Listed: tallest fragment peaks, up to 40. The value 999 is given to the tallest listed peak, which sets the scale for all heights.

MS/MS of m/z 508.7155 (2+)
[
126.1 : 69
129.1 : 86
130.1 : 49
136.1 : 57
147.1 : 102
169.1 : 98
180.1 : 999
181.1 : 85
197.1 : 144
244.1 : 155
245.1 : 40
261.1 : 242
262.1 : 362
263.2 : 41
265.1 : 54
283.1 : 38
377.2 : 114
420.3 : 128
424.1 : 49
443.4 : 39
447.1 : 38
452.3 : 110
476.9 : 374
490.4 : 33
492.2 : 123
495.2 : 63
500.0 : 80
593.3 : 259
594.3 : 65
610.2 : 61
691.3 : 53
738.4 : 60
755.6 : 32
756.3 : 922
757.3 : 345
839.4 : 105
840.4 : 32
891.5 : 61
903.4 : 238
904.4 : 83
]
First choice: LM(ox)YTDDDK
Certainty: 0.99
Molecular formula: C42H65N9O18S; Calculated mass: 1015.4168 Da; Cleavages seen: 7 of 7; Protein: Respiratory-chain NADH dehydrogenase domain 51 kDa subunit (Ccel_2304, B8I4Y7); Location: 120-127; Organism: Ruminiclostridium cellulolyticum
Interpreted peaks: y6 756.3, y2 262.1, y6 M+1 757.3, y5 593.3, b2 261.1, y7 903.4, y2-H2O or b2-NH3 244.1, y4 492.2, y3 377.2, y7++ 452.3, y1 147.1, y1-H2O 129.1, y7 M+1 904.4, y5 M+1 594.3, immonium Y 136.1

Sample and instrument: Conditions of this sample: organism: Ruminiclostridium cellulolyticum + Desulfovibrio vulgaris + Methanospirillum hungatei + Methanosaeta concilii; strain: H10 + Hildenborough + JF-1 + GP6; material: cells (quad-culture cell pellet); medium: modified VM medium with 10 g/L cellulose. The digestion used trypsin. The instrument in this experiment was LTQ Orbitrap Elite; ions were fragmented by HCD. MS2 resolution: low (0.5 m/z tolerance).